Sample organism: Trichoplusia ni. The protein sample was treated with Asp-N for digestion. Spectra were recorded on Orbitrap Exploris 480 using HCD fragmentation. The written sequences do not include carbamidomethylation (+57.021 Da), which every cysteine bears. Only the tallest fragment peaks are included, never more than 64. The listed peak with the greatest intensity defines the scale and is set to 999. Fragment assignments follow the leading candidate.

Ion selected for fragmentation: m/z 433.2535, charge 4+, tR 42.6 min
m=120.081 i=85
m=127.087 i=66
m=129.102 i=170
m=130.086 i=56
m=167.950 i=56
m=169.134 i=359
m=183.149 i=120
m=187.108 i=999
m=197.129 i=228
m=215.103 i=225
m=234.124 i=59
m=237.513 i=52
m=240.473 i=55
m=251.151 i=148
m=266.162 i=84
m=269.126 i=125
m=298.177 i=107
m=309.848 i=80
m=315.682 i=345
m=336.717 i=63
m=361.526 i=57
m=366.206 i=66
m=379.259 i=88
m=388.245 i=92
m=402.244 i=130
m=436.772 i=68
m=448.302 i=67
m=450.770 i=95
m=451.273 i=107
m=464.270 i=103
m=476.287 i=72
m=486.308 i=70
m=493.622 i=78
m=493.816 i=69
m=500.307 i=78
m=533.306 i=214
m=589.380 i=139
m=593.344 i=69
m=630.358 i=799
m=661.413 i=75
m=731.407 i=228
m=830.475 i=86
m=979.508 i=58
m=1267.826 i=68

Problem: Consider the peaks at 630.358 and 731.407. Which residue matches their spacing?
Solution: A residue mass of 101.048, that of threonine (T), matches the observed gap of 101.049.

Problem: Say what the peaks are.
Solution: y4 at 476.29, y5 +G at 533.31, y6 +P at 630.36, y6²⁺ at 315.68, y7 +T at 731.41, y7²⁺ at 366.21, y8 +V at 830.48, y9²⁺ +P at 464.27, y9³⁺ at 309.85, b2 +DV at 215.10, b5 +LHK at 593.34, b7²⁺ +PL at 402.24, b8²⁺ +P at 450.77, b9²⁺ +V at 500.31, y1-H2O at 129.10, y1-NH3 at 130.09, a2 at 187.11, int. PV-CO at 169.13, int. PV at 197.13, int. LH at 251.15, int. HK at 266.16, int. PGN at 269.13, int. PVT at 298.18, b8²⁺ M+1 at 451.27

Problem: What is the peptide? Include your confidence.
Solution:
1) DVLHKPLPVTPGNKSK (99%)

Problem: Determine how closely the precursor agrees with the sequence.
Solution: The expected m/z is 433.2544, making the error -2.2 ppm.

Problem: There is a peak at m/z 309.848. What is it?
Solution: Identity of m/z 309.848: y9³⁺ - the last 9 residues (PVTPGNKSK), charge 3+.

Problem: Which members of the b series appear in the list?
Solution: b2, b5, b7, b8 and b9.